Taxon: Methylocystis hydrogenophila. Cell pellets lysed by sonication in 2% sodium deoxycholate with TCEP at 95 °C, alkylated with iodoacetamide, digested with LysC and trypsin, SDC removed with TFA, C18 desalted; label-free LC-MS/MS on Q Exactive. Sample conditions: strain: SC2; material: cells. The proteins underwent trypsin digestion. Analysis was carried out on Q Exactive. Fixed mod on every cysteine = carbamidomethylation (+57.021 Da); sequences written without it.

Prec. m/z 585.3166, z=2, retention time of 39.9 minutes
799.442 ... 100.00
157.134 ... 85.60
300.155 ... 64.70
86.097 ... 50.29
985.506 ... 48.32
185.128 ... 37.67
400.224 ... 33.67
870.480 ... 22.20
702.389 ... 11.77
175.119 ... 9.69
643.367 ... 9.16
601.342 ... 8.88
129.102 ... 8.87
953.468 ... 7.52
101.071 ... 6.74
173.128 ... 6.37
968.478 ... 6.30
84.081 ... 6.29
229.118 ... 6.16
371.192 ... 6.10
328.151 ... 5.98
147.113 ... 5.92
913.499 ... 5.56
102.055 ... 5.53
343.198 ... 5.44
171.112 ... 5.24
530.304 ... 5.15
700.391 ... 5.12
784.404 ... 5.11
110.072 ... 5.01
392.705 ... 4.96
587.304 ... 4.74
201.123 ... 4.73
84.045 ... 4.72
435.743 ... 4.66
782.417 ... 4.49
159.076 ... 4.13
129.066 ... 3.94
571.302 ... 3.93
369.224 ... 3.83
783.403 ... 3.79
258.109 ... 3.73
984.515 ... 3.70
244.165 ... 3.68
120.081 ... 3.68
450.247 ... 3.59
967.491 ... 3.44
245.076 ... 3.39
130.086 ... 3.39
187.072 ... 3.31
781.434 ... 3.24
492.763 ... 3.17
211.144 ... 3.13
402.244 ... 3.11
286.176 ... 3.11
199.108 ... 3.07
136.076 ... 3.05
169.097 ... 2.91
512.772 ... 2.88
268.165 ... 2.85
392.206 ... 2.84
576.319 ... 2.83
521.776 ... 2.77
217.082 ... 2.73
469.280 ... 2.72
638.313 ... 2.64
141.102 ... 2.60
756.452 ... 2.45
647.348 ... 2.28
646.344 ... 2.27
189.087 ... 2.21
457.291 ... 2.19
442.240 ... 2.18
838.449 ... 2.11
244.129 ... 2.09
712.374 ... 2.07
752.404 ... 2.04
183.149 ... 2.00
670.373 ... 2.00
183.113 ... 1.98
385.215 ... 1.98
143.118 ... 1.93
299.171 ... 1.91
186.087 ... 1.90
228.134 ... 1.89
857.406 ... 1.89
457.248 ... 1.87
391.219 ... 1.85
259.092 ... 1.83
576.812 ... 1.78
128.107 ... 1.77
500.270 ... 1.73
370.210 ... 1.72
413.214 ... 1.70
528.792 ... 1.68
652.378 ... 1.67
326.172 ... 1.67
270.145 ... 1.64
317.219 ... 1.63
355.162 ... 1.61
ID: AIDAPTAQNLR
P(correct): 99%
Molecular formula: C49H84N16O17
Precursor error: -1.2 ppm
Backbone bonds with an ion: 8 of 10
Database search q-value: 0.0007
Residues the ladder does not order: A1-I2, N9-L10
Annotation: 84.045 Imm-Q-NH3; 86.097 Imm-L/I; 101.071 Imm-Q; 141.102 internal AP-CO; 157.134 a2; 159.076 internal DA-CO; 169.097 internal AP; 171.112 internal PT-CO; 175.119 y1; 185.128 b2; 187.072 internal DA; 199.108 internal PT; 201.123 internal ID-CO; 228.134 internal NL; 229.118 internal ID; 270.145 internal APT; 300.155 b3; 343.198 a4; 371.192 b4; 391.219 y7-H2O²⁺; 400.224 y7²⁺; 402.244 y3; 435.743 y8²⁺; 530.304 y4; 601.342 y5; 702.389 y6; 781.434 y7-H2O; 782.417 y7-NH3; 799.442 y7; 870.480 y8; 967.491 y9-H2O; 968.478 y9-NH3; 985.506 y9